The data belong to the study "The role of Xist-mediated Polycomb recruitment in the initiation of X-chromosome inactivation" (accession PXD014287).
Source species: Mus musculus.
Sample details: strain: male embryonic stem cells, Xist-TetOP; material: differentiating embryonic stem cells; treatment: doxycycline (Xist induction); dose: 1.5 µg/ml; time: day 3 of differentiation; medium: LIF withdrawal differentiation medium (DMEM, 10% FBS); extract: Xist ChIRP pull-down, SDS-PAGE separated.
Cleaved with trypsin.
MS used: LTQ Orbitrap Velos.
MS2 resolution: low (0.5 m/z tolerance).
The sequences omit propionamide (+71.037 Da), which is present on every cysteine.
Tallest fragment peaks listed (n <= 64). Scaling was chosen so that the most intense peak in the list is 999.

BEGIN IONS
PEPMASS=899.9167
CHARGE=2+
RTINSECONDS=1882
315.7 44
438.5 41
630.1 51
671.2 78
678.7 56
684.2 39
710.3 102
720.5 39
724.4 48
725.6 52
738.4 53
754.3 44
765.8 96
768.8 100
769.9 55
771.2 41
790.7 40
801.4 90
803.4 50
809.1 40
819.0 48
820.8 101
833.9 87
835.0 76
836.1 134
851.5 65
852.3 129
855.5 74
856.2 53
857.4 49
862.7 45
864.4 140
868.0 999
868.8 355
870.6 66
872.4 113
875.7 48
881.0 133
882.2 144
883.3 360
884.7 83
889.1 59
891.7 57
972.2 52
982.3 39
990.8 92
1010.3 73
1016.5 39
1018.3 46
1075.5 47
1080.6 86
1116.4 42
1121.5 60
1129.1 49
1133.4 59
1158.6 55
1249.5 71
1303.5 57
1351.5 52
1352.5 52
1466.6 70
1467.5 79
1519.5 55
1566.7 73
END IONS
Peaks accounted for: 724.4 (y6+), 768.8 (y14++), 1018.3 (b9+), 1075.5 (b10+), 1351.5 (b12+), 1466.6 (b13+), 872.4 (b8-H2O+), 1352.5 (b12+ 13C), 1467.5 (b13+ 13C)
Likeliest peptide: M(ox)DRDLGSVQGFEDVSK (90%)
Mods: oxidation on M1; Precursor error: -0.8 ppm; Bond coverage: 5 of 15; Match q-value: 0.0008; Observed mass: 1797.819 Da; Stretches of unproven order: M1-D2, R3-Q9, F11-E12, V14-K16